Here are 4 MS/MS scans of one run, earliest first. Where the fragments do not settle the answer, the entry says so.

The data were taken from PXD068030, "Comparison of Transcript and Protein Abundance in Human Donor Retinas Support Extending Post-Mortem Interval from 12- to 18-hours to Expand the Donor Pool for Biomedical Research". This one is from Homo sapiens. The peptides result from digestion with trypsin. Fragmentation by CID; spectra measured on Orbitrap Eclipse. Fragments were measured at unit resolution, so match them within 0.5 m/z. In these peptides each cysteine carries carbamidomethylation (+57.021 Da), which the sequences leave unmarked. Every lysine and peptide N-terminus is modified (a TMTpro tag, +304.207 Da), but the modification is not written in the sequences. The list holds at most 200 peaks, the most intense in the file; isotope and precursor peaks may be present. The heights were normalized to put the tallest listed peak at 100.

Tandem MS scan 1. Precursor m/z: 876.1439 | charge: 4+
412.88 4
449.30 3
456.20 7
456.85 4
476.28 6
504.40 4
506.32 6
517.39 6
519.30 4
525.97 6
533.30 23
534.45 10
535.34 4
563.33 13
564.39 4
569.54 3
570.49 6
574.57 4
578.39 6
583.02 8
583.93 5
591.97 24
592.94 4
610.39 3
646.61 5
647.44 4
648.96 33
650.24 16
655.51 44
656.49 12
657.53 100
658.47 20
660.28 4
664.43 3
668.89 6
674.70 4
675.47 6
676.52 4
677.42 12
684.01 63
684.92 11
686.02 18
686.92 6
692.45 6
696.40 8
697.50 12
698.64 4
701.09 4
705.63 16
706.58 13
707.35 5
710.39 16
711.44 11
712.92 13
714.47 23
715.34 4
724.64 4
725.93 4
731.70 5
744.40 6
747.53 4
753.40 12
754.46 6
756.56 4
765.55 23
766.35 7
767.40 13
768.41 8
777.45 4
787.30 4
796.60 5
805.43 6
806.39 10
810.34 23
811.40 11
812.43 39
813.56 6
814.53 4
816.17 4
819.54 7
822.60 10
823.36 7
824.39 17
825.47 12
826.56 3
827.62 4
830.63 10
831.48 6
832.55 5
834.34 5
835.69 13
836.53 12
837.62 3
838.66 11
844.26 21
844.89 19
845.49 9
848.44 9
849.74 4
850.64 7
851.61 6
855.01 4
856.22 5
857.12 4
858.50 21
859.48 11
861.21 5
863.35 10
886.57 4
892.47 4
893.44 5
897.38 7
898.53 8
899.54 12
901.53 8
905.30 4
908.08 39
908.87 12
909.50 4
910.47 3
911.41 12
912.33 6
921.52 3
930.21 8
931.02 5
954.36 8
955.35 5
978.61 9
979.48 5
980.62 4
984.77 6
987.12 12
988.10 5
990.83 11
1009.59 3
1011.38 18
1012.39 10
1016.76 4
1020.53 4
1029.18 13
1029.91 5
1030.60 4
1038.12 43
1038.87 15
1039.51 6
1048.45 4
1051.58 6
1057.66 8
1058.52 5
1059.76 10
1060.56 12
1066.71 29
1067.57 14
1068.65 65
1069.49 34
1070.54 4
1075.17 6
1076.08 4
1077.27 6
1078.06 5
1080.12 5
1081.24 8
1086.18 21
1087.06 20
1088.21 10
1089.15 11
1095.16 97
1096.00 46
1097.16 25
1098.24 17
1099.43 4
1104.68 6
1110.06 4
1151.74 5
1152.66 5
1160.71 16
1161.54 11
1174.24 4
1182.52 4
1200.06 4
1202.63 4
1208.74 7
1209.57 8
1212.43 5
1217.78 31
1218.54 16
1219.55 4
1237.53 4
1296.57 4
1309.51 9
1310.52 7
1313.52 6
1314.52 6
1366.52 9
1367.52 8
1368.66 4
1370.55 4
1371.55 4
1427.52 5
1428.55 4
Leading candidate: SGNFGGSRN[Deamidated]MGGPYGGGNYGPGGSGGSGGYGGR[Deamidated]SR [toss-up, 60%] or SGNFGGSR[Deamidated]NMGGPYGGGNYGPGGSGGSGGYGGR[Deamidated]SR [long shot, 20%] or SGNFGGSRN[Deamidated]MGGPYGGGNYGPGGSGGSGGYGGRSR[Deamidated] [long shot, 5%] or anything else [long shot, 15%]
Protein: Heterogeneous nuclear ribonucleoproteins A2/B1 (HNRNPA2B1, P22626)
Annotation for the leading candidate:
476.28 → y4
533.30 → y5
563.33 → b3
564.39 → b3 13C
591.97 → b9(2+)
655.51 → y15(2+)
657.53 → b10(2+)
684.01 → y16(2+)
686.02 → b11(2+)
696.40 → y6
710.39 → b4
714.47 → b12(2+)
753.40 → y7
754.46 → y7 13C
765.55 → y17(2+)
767.40 → b5
768.41 → b5 13C
810.34 → y8
811.40 → y8 13C
812.43 → y27(3+)
822.60 → y18(2+)
824.39 → b6
897.38 → y9
908.08 → y21(2+)
911.41 → b7
912.33 → b7 13C
954.36 → y10
955.35 → y10 13C
987.12 → b18(2+)
1011.38 → y11
1012.39 → y11 13C
1038.12 → y23(2+)
1066.71 → y24(2+)
1068.65 → b19(2+)
1095.16 → y25(2+)
1160.71 → y26(2+)
1182.52 → b9
1217.78 → y27(2+)
1309.51 → y15
1310.52 → y15 13C
1366.52 → y16
1367.52 → y16 13C
1370.55 → b11
1371.55 → b11 13C

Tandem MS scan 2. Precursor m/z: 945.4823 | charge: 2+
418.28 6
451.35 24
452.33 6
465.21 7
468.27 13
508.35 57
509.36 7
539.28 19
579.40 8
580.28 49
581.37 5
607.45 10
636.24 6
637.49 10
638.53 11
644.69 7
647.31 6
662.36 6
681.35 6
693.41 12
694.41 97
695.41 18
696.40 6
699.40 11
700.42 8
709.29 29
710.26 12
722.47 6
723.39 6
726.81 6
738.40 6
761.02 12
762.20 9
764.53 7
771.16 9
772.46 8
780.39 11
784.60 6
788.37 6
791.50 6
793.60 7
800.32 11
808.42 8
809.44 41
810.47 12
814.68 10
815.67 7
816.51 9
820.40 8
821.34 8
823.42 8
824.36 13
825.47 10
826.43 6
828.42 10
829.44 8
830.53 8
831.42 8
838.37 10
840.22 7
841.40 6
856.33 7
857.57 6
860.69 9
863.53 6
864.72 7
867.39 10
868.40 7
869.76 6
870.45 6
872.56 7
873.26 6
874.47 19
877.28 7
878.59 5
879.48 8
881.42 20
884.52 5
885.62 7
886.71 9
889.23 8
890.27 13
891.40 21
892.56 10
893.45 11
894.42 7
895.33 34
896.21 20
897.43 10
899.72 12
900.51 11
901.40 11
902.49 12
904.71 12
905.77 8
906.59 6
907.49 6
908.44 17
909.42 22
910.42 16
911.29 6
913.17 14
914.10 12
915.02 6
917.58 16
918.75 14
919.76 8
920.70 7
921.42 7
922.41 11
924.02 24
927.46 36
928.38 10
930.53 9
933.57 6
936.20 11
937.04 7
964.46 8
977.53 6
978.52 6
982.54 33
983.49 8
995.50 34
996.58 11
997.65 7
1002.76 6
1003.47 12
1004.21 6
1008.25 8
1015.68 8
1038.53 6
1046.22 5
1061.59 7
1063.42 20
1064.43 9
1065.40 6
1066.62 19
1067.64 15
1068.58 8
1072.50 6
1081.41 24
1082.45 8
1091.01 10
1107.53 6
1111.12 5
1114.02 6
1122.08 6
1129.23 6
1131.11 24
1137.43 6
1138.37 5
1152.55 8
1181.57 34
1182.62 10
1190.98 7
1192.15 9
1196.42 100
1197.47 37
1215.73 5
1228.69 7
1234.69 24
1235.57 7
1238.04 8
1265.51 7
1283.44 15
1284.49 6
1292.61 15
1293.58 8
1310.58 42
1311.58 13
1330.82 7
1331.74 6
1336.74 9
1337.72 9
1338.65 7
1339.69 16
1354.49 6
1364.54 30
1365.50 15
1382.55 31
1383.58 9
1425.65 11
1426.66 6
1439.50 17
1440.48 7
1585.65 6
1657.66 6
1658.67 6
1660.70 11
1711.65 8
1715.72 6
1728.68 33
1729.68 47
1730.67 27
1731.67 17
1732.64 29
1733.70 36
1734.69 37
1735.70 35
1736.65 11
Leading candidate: CDEWSVN[Deamidated]SVGK [near certain, 99%]
Modifications: deamidation on N7
Formula: C69[13C]14H130N16[15N]4O27S
Monoisotopic mass: 1888.9486 Da
Precursor mass error: +0.8 ppm
Protein: Serotransferrin (TF, P02787)
Annotation:
451.35 → y1
452.33 → y1 13C
465.21 → b1
508.35 → y2
509.36 → y2 13C
580.28 → b2
581.37 → b2 13C
607.45 → y3
681.35 → a3
694.41 → y4
695.41 → y4 13C
709.29 → b3
710.26 → b3 13C
791.50 → y5-18
809.44 → y5
810.47 → y5 13C
867.39 → a4
877.28 → b4-18
895.33 → b4
896.21 → b4 13C
908.44 → y6
964.46 → b5-18
977.53 → y7-18
978.52 → y7-17
995.50 → y7
996.58 → y7 13C
1063.42 → b6-18
1064.43 → b6-18 13C
1081.41 → b6
1082.45 → b6 13C
1181.57 → y8
1182.62 → y8 13C
1196.42 → b7
1197.47 → b7 13C
1265.51 → b8-18
1283.44 → b8
1284.49 → b8 13C
1292.61 → y9-18
1310.58 → y9
1311.58 → y9 13C
1364.54 → b9-18
1365.50 → b9-18 13C
1382.55 → b9
1383.58 → b9 13C
1425.65 → y10
1426.66 → y10 13C

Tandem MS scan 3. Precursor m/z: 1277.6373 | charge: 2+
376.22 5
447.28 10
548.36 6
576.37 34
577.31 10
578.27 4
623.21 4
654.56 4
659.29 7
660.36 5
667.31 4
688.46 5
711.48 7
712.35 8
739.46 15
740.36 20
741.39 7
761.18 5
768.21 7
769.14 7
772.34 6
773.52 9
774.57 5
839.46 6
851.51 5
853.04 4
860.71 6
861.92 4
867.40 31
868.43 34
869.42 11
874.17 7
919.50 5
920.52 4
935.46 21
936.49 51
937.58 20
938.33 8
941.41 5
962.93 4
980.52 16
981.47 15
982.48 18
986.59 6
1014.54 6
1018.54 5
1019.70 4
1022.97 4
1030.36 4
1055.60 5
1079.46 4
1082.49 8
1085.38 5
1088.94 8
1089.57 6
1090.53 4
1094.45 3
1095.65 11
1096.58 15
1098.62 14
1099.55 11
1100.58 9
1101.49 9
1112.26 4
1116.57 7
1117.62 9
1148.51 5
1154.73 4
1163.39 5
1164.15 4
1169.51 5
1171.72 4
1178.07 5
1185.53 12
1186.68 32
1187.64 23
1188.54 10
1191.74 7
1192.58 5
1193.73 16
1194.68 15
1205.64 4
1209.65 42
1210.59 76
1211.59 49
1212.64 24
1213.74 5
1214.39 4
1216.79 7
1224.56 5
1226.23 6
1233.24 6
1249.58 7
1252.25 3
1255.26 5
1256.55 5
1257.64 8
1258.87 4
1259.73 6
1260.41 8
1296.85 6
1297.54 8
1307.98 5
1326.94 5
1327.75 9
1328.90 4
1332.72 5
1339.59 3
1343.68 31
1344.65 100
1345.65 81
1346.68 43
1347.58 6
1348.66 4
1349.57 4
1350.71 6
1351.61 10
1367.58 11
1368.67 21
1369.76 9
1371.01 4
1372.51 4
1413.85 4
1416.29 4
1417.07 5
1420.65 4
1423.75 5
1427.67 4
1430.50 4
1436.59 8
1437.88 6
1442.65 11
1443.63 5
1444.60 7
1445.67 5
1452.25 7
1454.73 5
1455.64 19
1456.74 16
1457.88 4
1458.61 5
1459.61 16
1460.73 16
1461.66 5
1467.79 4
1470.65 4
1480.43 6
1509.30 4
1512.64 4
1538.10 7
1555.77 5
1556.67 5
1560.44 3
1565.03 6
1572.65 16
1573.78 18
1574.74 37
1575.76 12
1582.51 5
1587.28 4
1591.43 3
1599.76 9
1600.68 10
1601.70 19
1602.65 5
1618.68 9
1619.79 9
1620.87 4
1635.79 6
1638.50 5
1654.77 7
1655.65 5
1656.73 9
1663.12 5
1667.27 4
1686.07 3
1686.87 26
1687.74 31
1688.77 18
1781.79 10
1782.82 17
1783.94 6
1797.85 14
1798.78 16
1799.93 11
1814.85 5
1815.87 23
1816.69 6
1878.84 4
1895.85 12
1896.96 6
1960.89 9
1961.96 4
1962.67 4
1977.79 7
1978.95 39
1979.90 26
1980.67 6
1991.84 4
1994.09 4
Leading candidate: AAEYQLN[Deamidated]DSASYYLNQLER isolated at M+1 [toss-up, 45%] or AAEYQLNDSASYYLN[Deamidated]QLER isolated at M+1 [long shot, 25%] or AAEYQLNDSASYYLNQ[Deamidated]LER isolated at M+1 [long shot, 15%] or anything else [long shot, 15%]
Protein: Guanine nucleotide-binding protein G(t) subunit alpha-2 (GNAT2, P19087)
Annotation for the leading candidate:
376.22 → b1
447.28 → b2
548.36 → a3
576.37 → b3
577.31 → b3 13C
659.29 → y5
711.48 → a4
739.46 → b4
839.46 → a5
867.40 → b5
935.46 → y7
980.52 → b6
1095.65 → b7
1098.62 → y8
1099.55 → y8 13C
1185.53 → y9
1210.59 → b8
1211.59 → b8 13C
1256.55 → y10
1297.54 → b9
1343.68 → y11
1350.71 → b10-18
1351.61 → b10-17
1368.67 → b10
1369.76 → b10 13C
1455.64 → b11
1456.74 → b11 13C
1458.61 → y12
1555.77 → y13-18
1573.78 → y13
1600.68 → b12-18
1601.70 → b12-17
1602.65 → b12-17 13C
1618.68 → b12
1619.79 → b12 13C
1686.87 → y14
1687.74 → y14 13C
1781.79 → b13
1797.85 → y15-17
1798.78 → y15-17 13C
1814.85 → y15
1960.89 → y16-17
1961.96 → y16-17 13C

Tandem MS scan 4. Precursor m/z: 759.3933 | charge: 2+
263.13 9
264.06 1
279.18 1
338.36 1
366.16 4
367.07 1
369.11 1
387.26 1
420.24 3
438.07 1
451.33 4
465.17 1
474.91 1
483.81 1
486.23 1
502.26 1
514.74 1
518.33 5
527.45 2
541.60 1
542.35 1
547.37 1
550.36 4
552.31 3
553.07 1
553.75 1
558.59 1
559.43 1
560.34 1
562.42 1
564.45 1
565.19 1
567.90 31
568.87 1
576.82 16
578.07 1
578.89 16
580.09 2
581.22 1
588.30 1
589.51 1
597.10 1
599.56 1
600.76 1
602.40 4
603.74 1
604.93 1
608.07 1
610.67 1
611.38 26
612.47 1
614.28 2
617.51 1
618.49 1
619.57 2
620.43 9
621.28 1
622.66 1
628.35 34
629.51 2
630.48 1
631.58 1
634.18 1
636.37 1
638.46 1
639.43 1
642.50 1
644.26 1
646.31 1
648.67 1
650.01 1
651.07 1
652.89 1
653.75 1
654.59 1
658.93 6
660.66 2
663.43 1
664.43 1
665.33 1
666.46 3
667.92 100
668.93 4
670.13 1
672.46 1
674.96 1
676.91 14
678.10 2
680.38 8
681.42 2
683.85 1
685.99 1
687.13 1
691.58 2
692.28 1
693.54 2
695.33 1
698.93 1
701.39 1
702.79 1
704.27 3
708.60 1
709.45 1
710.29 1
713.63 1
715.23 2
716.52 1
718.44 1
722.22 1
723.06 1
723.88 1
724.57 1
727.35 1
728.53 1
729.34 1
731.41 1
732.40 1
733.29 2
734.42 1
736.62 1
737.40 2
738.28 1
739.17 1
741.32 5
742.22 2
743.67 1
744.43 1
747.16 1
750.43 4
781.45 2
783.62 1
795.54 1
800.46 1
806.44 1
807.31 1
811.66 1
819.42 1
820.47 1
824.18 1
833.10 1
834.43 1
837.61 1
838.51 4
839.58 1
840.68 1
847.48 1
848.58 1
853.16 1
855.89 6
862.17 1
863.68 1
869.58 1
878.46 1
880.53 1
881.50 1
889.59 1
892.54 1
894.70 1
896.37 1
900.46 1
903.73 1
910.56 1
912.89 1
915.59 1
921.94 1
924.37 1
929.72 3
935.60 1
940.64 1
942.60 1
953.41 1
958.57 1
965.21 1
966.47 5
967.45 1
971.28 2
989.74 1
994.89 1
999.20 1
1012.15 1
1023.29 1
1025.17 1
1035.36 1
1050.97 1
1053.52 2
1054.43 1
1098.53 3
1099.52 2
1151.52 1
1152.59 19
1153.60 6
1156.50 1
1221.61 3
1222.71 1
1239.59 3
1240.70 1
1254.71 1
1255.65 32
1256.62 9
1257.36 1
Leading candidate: DPYTGQSVSLF [very likely, 90%]
Modifications: only the fixed ones
Formula: C63[13C]7H105N13[15N]2O22
Monoisotopic mass: 1516.7734 Da
Precursor mass error: -0.9 ppm
Protein: Plectin (PLEC, Q15149)
Annotation:
366.16 → y3
367.07 → y3 13C
420.24 → b1
552.31 → y5
750.43 → p-18(2+)
781.45 → b4
966.47 → b6
967.45 → b6 13C
1098.53 → y10
1099.52 → y10 13C
1152.59 → b8
1153.60 → b8 13C
1221.61 → b9-18
1222.71 → b9-18 13C
1239.59 → b9
1240.70 → b9 13C